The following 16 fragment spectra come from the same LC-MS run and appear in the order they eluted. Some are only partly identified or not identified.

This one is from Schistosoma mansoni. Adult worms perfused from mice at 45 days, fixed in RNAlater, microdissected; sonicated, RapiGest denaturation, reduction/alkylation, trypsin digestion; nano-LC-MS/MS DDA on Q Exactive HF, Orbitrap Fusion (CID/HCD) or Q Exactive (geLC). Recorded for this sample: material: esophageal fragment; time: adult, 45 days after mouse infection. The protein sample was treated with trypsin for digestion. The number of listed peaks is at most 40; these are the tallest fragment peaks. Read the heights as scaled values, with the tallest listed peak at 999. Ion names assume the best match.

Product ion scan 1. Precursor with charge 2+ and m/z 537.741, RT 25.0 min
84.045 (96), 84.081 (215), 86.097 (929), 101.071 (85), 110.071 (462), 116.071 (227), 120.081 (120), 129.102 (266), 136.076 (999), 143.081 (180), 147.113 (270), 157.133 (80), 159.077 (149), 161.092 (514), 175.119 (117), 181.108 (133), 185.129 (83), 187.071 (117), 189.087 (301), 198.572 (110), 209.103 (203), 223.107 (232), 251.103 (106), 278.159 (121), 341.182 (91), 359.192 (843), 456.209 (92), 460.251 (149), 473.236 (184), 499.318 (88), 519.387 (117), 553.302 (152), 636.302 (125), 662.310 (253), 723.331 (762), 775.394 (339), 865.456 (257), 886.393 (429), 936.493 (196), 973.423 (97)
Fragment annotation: y1 at 147.113, y3 at 359.192, y4 at 473.236, y5 at 636.302, y6 at 723.331, y7 at 886.393, y8 at 973.423, b2 at 189.087, y1-H2O at 129.102, y3-H2O at 341.182, y4-NH3 at 456.209, a2 at 161.092, int(SY-CO) at 223.107, int(SY) at 251.103, Imm-K-NH3 at 84.081, Imm-Y at 136.076
Peptide call: TSYSYNPDK
Match confidence: 99%

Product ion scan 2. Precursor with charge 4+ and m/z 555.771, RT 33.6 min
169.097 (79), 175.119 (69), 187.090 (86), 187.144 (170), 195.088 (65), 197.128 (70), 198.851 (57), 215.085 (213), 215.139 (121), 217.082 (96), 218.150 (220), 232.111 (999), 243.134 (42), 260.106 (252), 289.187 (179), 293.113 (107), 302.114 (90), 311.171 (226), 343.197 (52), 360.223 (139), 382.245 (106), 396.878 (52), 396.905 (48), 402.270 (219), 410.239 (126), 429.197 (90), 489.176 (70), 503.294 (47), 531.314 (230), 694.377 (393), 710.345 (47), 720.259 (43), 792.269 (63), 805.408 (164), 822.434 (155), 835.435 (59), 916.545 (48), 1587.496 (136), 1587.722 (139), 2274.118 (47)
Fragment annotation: y2 at 218.150, y3 at 289.187, y4 at 402.270, y5 at 531.314, y6 at 694.377, y7 at 822.434, b2 at 260.106, y7-NH3 at 805.408, a2 at 232.111, int(EL-CO) at 215.139, int(SE) at 217.082, int(EL) at 243.134, int(YE) at 293.113
Peptide call: C(+57.02)VVDETHKVNSEQYELAAK
Match confidence: 90%

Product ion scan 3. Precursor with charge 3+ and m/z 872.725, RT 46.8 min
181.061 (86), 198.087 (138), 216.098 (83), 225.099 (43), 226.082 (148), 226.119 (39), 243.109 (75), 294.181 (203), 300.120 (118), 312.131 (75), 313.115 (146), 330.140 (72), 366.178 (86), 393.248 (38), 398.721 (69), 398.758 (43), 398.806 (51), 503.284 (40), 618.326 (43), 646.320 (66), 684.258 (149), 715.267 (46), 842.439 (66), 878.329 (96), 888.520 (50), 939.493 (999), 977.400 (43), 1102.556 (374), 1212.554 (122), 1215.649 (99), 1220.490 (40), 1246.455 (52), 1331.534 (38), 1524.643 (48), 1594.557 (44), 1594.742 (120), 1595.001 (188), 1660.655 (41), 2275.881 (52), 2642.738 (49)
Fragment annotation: y2 at 294.181, y3 at 393.248, y8 at 842.439, y9 at 939.493, y10 at 1102.556, y11 at 1215.649, b2 at 243.109, b3 at 330.140, b2-H2O at 225.099, b2-NH3 at 226.082, b3-H2O at 312.131, b3-NH3 at 313.115, b6-NH3 at 684.258, b11-H2O at 1246.455, b14-NH3 at 1660.655, int(SQ-H2O) at 198.087, int(SQ) at 216.098, int(PGA) at 226.119
Peptide call: QNSQNEVC(+57.02)C(+57.02)GSHLYPGAGTYVFK
Match confidence: 90%

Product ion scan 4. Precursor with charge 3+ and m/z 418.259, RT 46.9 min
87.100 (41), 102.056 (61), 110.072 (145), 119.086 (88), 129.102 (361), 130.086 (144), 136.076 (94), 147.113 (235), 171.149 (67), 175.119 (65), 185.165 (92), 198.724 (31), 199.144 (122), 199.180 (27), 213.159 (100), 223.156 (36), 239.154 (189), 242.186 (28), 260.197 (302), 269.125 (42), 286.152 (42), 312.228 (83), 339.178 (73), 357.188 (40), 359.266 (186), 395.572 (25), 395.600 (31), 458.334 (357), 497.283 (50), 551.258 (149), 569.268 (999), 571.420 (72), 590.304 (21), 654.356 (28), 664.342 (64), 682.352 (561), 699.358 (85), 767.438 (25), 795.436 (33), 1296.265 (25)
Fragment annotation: y1 at 147.113, y2 at 260.197, y3 at 359.266, y4 at 458.334, y5 at 571.420, b2 at 286.152, b3 at 357.188, b5 at 569.268, b6 at 682.352, b7 at 795.436, y1-H2O at 129.102, y1-NH3 at 130.086, y2-H2O at 242.186, b2-NH3 at 269.125, b3-H2O at 339.178, b5-H2O at 551.258, b6-H2O at 664.342, a1 at 102.056, a6 at 654.356, a7 at 767.438, int(VV-CO) at 171.149, int(IV-CO) at 185.165, int(VV) at 199.144, int(IV) at 213.159, int(IVV) at 312.228
Peptide call: ERAPDLIVVIK
Match confidence: 99%

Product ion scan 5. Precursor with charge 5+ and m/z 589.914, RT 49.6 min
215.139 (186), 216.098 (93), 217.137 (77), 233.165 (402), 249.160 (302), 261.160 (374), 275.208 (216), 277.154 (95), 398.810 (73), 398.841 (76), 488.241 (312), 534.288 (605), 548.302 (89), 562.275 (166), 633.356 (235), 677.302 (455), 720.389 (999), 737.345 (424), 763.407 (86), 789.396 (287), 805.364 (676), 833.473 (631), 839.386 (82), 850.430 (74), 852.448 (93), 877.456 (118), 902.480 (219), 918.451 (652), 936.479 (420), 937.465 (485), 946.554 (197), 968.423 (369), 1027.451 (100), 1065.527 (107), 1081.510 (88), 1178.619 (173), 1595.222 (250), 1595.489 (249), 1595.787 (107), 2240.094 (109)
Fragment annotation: y2 at 275.208, y5 at 534.288, y6 at 633.356, y7 at 720.389, y8 at 833.473, y9 at 946.554, b8 at 763.407, b9 at 877.456, b14^3+ at 488.241
Peptide call: LPGHTASVNETAFHPTEPILLSVGSDKK
Match confidence: 90%
Further peaks fit a co-eluting peptide: LFIQDLNC(+57.02)R (2+, m/z 589.80): b2 at 261.160, y4 at 562.275, y5 at 677.302, y6 at 805.364, y7 at 918.451

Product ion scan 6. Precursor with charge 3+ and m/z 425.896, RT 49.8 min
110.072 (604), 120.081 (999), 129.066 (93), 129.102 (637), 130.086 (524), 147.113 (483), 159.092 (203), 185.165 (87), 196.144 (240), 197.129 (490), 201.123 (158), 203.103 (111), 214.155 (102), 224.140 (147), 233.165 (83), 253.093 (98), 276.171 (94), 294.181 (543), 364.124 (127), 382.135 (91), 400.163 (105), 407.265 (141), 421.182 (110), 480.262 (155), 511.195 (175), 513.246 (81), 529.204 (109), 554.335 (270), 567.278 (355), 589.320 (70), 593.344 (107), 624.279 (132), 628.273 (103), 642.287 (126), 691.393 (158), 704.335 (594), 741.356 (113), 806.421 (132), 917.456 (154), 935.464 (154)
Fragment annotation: y1 at 147.113, y2 at 294.181, y3 at 407.265, y4 at 554.335, y5 at 691.393, y6 at 806.421, y7 at 935.464, y1-H2O at 129.102, y1-NH3 at 130.086, y2-H2O at 276.171, y7-H2O at 917.456, b2-H2O at 224.140, b5-H2O at 567.278, b6-H2O at 704.335, a2 at 214.155, int(DH) at 253.093, int(EDH-H2O) at 364.124, int(EDH) at 382.135, int(DHF) at 400.163, int(DHFL) at 513.246, int(EDHF) at 529.204, Imm-H at 110.072, Imm-F at 120.081
Peptide call: QLVEDHFLFK
Match confidence: 99%

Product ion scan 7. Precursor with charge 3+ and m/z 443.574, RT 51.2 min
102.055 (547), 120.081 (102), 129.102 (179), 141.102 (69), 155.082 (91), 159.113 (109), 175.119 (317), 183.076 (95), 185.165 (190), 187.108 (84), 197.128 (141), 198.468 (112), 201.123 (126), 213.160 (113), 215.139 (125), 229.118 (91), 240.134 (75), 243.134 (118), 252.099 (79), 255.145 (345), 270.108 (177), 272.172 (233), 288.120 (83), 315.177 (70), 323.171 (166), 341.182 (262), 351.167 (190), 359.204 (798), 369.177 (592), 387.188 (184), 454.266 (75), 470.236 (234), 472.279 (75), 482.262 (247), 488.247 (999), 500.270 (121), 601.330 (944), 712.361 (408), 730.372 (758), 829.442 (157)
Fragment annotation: y1 at 175.119, y2 at 272.172, y3 at 359.204, y4 at 488.247, y5 at 601.330, y6 at 730.372, y7 at 829.442, b3 at 288.120, b4 at 387.188, b5 at 500.270, y2-NH3 at 255.145, y4-H2O at 470.236, y6-H2O at 712.361, b2-H2O at 183.076, b3-H2O at 270.108, b4-H2O at 369.177, b5-H2O at 482.262, a1 at 102.055, a5 at 472.279, int(SV-CO) at 159.113, int(VI-CO) at 185.165, int(SV) at 187.108, int(VE-CO) at 201.123, int(VI) at 213.160, int(EL-CO) at 215.139, int(VE) at 229.118, int(EL) at 243.134
Peptide call: EASVIVELESPR
Match confidence: 99%

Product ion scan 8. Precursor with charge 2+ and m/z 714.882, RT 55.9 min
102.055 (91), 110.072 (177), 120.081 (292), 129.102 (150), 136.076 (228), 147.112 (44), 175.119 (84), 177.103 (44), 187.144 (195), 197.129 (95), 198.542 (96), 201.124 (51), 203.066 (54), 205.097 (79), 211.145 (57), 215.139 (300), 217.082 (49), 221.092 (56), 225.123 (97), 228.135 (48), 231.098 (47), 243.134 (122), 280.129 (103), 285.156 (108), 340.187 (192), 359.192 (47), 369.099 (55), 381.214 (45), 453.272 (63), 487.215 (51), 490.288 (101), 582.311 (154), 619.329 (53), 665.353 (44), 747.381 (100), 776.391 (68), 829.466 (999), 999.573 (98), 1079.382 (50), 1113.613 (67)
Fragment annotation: y1 at 147.112, y4 at 490.288, y5 at 619.329, y7 at 829.466, y9 at 999.573, y10 at 1113.613, b2 at 203.066, b5 at 487.215, y1-H2O at 129.102, y3-H2O at 359.192, int(ING) at 285.156, int(PIE) at 340.187, int(LPIE) at 453.272, int(PIELE) at 582.311, Imm-E at 102.055
Peptide call: SDINGLPIELETK
Match confidence: 99%

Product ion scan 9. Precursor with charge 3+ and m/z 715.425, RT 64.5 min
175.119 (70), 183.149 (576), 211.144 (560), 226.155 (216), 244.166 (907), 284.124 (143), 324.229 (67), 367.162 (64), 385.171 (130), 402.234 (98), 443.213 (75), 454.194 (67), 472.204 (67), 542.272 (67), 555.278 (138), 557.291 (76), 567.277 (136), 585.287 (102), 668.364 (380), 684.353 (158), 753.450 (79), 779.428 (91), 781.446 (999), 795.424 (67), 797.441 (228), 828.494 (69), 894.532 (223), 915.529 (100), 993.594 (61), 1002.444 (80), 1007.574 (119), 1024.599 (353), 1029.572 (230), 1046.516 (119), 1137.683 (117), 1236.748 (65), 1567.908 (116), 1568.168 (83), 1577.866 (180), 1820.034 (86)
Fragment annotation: y2 at 244.166, y9 at 1024.599, y10 at 1137.683, y11 at 1236.748, b2 at 211.144, b3 at 324.229, b8 at 795.424, b10 at 1007.574, y2-H2O at 226.155, y7-H2O at 781.446, b15-H2O^2+ at 779.428, a2 at 183.149, int(PGE) at 284.124, int(PGET) at 385.171, int(DDVL) at 443.213, int(PGETS) at 472.204, int(PKDDV) at 555.278, int(PGETSI) at 585.287, int(PKDDVL) at 668.364
Peptide call: LPLPGETSIVLPKDDVLIPK
Match confidence: 90%

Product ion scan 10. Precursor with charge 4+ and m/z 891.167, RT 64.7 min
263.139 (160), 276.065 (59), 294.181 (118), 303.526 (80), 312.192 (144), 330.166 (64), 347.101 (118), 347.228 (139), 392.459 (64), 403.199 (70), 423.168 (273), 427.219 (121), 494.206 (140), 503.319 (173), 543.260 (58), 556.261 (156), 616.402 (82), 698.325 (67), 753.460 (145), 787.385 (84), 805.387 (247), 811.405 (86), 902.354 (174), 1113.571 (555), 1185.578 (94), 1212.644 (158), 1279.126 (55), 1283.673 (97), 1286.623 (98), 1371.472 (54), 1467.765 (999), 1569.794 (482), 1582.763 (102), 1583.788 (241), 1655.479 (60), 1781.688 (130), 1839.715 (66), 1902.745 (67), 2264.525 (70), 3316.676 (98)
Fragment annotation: y3 at 347.228, y5 at 503.319, y6 at 616.402, y7 at 753.460, y10 at 1113.571, y11 at 1212.644, y12 at 1283.673, y14 at 1467.765, b2 at 263.139, b3 at 423.168, b4 at 494.206, b7 at 805.387, b7-H2O at 787.385, int(C(+57.02)D) at 276.065, int(PIT-H2O) at 294.181, int(PIT) at 312.192, int(LTD) at 330.166, int(C(+57.02)AD) at 347.101, int(PLTD) at 427.219, int(PLTDE) at 556.261
Peptide call: YVC(+57.02)APITPLTDEC(+57.02)ADLC(+57.02)DPSAVC(+57.02)AEHLGVSLK
Match confidence: 90%

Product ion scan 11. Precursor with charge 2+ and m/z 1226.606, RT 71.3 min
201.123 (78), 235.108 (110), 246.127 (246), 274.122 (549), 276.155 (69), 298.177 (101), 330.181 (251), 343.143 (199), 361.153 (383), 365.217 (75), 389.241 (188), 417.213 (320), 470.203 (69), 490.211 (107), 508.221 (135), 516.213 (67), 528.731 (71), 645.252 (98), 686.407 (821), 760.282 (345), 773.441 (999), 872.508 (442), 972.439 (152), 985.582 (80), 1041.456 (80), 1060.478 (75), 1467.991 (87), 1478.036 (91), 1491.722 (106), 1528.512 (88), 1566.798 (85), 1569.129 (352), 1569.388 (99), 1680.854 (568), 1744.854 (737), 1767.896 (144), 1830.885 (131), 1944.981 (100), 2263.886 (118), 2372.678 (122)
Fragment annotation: y2 at 276.155, y3 at 389.241, y6 at 686.407, y7 at 773.441, y8 at 872.508, y13 at 1491.722, y16 at 1744.854, y18 at 1944.981, b2 at 235.108, b4 at 508.221, y17-CH4SO at 1767.896, b3-H2O at 330.181, b4-H2O at 490.211, int(SI) at 201.123, int(IC(+57.02)-CO) at 246.127, int(IC(+57.02)) at 274.122, int(ISP) at 298.177, int(SIC(+57.02)-H2O) at 343.143, int(SIC(+57.02)) at 361.153, int(PGVM(+15.99)D) at 516.213, int(PGVM(+15.99)DE) at 645.252
Peptide call: FSIC(+57.02)ISPGVM(+15.99)DEDIVSPSLLEK
Match confidence: 90%

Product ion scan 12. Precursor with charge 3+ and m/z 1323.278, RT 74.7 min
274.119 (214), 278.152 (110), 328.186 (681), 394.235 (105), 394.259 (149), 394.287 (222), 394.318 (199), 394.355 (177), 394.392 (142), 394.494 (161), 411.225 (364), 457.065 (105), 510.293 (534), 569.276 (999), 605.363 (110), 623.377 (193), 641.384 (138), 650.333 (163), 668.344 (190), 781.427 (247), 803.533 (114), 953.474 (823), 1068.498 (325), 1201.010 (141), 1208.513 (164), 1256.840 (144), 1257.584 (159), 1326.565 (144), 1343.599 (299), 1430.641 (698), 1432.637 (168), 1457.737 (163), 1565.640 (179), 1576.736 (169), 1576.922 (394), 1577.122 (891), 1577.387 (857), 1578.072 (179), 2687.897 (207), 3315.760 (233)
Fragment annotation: y2 at 278.152, y5 at 569.276, y6 at 668.344, y7 at 781.427, y9 at 953.474, y10 at 1068.498, y13 at 1343.599, y14 at 1430.641, b3 at 328.186, b6 at 641.384, y6-H2O at 650.333, b5-H2O at 510.293, b6-H2O at 623.377, int(SW) at 274.119
Peptide call: VEVISLIDEYGVNKC(+57.02)DTNTSWNSSSTDGDLVGSFMK
Match confidence: 90%

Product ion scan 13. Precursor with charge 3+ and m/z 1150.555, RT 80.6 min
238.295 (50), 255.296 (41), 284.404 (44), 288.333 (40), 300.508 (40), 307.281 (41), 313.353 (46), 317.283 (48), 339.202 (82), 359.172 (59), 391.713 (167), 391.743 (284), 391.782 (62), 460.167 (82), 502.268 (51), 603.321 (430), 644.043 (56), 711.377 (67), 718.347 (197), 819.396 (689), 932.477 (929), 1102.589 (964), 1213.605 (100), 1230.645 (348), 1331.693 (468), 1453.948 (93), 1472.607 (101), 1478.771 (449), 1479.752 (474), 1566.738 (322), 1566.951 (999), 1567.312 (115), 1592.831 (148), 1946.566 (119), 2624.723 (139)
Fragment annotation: y4 at 502.268, y5 at 603.321, y6 at 718.347, y7 at 819.396, y8 at 932.477, y10 at 1102.589, y11 at 1230.645, y12 at 1331.693, y13 at 1478.771, y11-NH3 at 1213.605, int(PQI) at 339.202, int(NML) at 359.172, int(TDNE) at 460.167
Peptide call: SVTDNELENMLESGNPQIFTQGIITDTQQAR
Match confidence: 90%

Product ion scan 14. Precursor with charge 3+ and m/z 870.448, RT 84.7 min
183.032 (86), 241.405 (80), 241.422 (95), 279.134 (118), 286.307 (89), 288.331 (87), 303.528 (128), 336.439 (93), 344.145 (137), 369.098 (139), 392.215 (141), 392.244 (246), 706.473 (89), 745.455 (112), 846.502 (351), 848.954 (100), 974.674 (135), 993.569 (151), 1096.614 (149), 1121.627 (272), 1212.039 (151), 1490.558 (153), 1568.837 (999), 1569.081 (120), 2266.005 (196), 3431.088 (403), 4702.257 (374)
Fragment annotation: y7 at 745.455, y8 at 846.502, y9 at 993.569, y10 at 1121.627, b3 at 344.145
Peptide call: VDEITDGISQSLTEQFTTVASIVR
Match confidence: 60%
Close rivals: another sequence or form - 40%

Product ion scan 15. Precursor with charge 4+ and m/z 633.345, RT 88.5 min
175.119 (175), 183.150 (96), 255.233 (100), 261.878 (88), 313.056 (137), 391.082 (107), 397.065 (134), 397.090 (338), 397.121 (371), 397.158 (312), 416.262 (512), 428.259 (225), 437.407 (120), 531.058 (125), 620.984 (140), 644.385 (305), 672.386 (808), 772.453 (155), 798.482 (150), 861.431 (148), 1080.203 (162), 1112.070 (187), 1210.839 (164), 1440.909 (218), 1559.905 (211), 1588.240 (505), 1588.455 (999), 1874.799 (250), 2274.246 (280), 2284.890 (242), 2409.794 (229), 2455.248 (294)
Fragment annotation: y1 at 175.119, y3 at 416.262, b4 at 428.259, b6 at 672.386, a6 at 644.385
Peptide call: GRTIPFVSTFAAFLTRSFDQIR
Match confidence: 60%
Close rivals: another sequence or form - 40%

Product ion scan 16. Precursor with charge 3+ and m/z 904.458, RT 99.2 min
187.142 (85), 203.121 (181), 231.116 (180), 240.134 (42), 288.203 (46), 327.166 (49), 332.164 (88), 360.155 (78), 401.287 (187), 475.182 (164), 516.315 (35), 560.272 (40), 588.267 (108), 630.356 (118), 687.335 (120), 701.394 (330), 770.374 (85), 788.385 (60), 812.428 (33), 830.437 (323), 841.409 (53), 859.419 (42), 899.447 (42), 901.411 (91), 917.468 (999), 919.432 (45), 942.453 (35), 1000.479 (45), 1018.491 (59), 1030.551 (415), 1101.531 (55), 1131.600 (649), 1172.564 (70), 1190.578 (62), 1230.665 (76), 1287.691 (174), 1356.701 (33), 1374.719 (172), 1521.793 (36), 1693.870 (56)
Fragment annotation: y2 at 288.203, y3 at 401.287, y4 at 516.315, y5 at 630.356, y6 at 701.394, y7 at 830.437, y8 at 917.468, y9 at 1030.551, y10 at 1131.600, y11 at 1230.665, y12 at 1287.691, y13 at 1374.719, y14 at 1521.793, y16 at 1693.870, b2 at 231.116, b3 at 332.164, b9 at 1018.491, b11 at 1190.578, y7-H2O at 812.428, y13-H2O at 1356.701, b8-H2O at 901.411, b9-H2O at 1000.479, b10-H2O at 1101.531, b11-H2O at 1172.564, a2 at 203.121, int(PFD) at 360.155, int(PFDD) at 475.182, int(PFDDL) at 588.267, int(PFDDLV) at 687.335
Peptide call: VMTPFDDLVTAFSGVTLSEANDLLR
Match confidence: 99%